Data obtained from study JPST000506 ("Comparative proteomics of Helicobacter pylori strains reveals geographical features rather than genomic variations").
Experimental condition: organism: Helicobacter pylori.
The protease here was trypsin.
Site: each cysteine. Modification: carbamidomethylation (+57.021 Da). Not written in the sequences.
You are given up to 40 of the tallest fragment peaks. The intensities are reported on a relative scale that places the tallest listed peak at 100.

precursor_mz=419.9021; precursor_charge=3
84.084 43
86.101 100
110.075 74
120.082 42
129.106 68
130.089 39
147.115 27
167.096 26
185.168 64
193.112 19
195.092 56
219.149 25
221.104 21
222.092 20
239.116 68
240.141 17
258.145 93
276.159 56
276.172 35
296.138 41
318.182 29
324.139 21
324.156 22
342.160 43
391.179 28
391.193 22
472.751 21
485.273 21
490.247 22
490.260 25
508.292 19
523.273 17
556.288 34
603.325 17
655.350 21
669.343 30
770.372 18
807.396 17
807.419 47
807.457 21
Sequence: VITHGFIVDEK, 99%
Modified residues: none
Chemical formula: C58H92N14O17
Error: +6.3 ppm
Intensity explained: 36%
Cleavages seen: 9 of 10
Protein: Isoleucine--tRNA ligase (ileS, P56456)
Neutral mass: 1256.684 Da
Fragment matches:
- imm F, 120.08
- y1, 147.12
- a2, 185.17
- y2-H2O, 258.15
- y2, 276.16
- y3, 391.18
- y8^2, 472.75
- y4, 490.25
- b5, 508.29
- y9^2, 523.27
- b10^2, 556.29
- y5, 603.33
- b6, 655.35
- y7, 807.42